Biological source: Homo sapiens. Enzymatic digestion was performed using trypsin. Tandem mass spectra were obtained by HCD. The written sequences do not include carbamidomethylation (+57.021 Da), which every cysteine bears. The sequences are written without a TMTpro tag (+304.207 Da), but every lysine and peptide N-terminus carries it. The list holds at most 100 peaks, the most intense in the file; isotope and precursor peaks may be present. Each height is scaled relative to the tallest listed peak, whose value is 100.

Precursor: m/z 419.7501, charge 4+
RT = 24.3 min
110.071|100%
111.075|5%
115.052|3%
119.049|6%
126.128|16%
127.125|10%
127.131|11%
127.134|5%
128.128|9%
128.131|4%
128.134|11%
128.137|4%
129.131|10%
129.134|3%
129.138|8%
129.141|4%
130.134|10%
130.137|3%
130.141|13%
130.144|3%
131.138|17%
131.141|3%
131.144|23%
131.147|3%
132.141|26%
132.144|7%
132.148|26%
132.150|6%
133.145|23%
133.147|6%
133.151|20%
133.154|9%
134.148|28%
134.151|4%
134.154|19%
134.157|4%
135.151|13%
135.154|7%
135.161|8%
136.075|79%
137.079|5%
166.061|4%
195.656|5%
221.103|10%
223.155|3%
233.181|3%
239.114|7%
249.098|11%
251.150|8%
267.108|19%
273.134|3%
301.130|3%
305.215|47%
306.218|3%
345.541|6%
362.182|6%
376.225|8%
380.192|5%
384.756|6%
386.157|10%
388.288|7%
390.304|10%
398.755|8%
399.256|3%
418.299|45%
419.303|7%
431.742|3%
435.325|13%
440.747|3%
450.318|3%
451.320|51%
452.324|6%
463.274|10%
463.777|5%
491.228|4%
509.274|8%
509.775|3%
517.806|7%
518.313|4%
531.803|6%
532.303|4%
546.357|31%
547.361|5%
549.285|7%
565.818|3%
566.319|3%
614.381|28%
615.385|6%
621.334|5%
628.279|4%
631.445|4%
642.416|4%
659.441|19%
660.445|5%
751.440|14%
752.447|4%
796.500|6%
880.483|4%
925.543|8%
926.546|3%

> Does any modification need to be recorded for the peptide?
None.

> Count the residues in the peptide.
8 residues.

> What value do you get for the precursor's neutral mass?
A neutral mass of 1674.971 Da follows from (m/z − 1.00728) × 4.

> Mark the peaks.
451.320 = y1 +K, 614.381 = y2 +Y, 751.440 = y3 +H, 376.225 = y3^2, 251.150 = y3^3, 880.483 = y4 +E, 440.747 = y4^2, 509.274 = y5^2 +H, 565.818 = y6^2 +L, 546.357 = b2 +LQ, 659.441 = b3 +L, 796.500 = b4 +H, 398.755 = b4^2, 925.543 = b5 +E, 463.274 = b5^2, 531.803 = b6^2 +H, 431.742 = y4-H2O^2, 621.334 = y7-NH3^2, 642.416 = b3-NH3, 390.304 = a1, 631.445 = a3, 239.114 = internal-HE-CO, 249.098 = internal-HE-H2O, 267.108 = internal-HE, 273.134 = internal-HY-CO, 301.130 = internal-HY, 362.182 = internal-LHE-H2O, 380.192 = internal-LHE, 110.071 = immonium H, 136.075 = immonium Y, 305.215 = tag ion, 126.128 = reporter ion, 127.125 = reporter ion, 127.131 = reporter ion, 127.134 = reporter ion, 128.128 = reporter ion, 128.131 = reporter ion, 128.134 = reporter ion, 128.137 = reporter ion, 129.131 = reporter ion, 129.134 = reporter ion, 129.138 = reporter ion, 129.141 = reporter ion, 130.134 = reporter ion, 130.137 = reporter ion, 130.141 = reporter ion, 130.144 = reporter ion, 131.138 = reporter ion, 131.141 = reporter ion, 131.144 = reporter ion, 131.147 = reporter ion, 132.141 = reporter ion, 132.144 = reporter ion, 132.148 = reporter ion, 132.150 = reporter ion, 133.145 = reporter ion, 133.147 = reporter ion, 133.151 = reporter ion, 133.154 = reporter ion, 134.148 = reporter ion, 134.151 = reporter ion, 134.154 = reporter ion, 134.157 = reporter ion, 135.151 = reporter ion, 135.154 = reporter ion, 135.161 = reporter ion, 111.075 = immonium H 13C, 137.079 = immonium Y 13C, 306.218 = tag ion 13C, 399.256 = b4^2 13C, 452.324 = y1 13C, 463.777 = b5^2 13C, 509.775 = y5^2 13C, 532.303 = b6^2 13C, 547.361 = b2 13C, 566.319 = y6^2 13C, 615.385 = y2 13C, 660.445 = b3 13C, 752.447 = y3 13C, 926.546 = b5 13C

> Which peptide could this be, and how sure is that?
LQLHEHYK
Confidence in the match: very high, 99%
Could also be: n/a

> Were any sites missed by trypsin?
None were missed.

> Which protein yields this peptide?
Protein FAN (NSMAF, Q92636), residues 620 to 627.